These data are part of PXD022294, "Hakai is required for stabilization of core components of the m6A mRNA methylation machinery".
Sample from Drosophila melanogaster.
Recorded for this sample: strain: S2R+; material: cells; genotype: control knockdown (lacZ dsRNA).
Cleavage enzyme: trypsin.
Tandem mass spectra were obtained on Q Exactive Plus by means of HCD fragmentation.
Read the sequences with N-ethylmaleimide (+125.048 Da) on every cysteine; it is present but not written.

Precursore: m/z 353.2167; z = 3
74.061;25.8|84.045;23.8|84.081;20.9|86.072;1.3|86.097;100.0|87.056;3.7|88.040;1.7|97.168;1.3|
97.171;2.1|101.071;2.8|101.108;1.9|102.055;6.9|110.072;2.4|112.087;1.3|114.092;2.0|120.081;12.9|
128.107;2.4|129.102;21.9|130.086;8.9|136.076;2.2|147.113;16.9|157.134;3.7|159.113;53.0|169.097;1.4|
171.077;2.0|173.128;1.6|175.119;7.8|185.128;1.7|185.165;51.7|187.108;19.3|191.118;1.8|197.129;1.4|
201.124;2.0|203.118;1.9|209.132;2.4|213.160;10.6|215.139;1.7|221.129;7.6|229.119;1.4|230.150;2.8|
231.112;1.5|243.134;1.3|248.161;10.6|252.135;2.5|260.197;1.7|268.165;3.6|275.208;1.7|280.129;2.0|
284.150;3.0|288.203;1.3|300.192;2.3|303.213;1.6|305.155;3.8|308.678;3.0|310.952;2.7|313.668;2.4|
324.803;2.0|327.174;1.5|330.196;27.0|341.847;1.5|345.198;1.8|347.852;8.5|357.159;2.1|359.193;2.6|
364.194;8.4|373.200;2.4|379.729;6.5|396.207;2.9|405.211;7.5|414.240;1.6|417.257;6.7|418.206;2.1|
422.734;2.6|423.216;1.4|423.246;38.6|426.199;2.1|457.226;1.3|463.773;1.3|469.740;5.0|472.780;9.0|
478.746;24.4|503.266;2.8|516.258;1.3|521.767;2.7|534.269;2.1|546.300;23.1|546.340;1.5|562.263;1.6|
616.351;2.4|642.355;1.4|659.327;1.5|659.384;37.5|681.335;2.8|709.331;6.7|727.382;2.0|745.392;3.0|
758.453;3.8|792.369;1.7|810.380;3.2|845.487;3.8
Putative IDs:
- LVSVIQ[+0.9840]NKR | 0.99
PTMs: deamidation on Q6
Precursor error: -0.8 ppm
Cleavages seen: 8 of 8
Order not shown by the fragments: none
What each peak is:
imm. K-NH3 84.08
imm. L/I 86.10
imm. N 87.06
imm. K 101.11
imm. R-NH3 112.09
int VS-CO 159.11
int VS-H2O 169.10
y1 175.12
a2 185.17
int VS 187.11
y3++ 209.13
b2 213.16
int IQ[+0.9840]-CO 215.14
int IQ[+0.9840] 243.13
b3 300.19
y2 303.21
y5++ 330.20
y6++ 379.73
y7-H2O++ 414.24
y3 417.26
y7++ 423.25
y8-H2O++ 463.77
y8++ 472.78
y4 546.30
y5-NH3 642.36
y5 659.38
y6 758.45
y7 845.49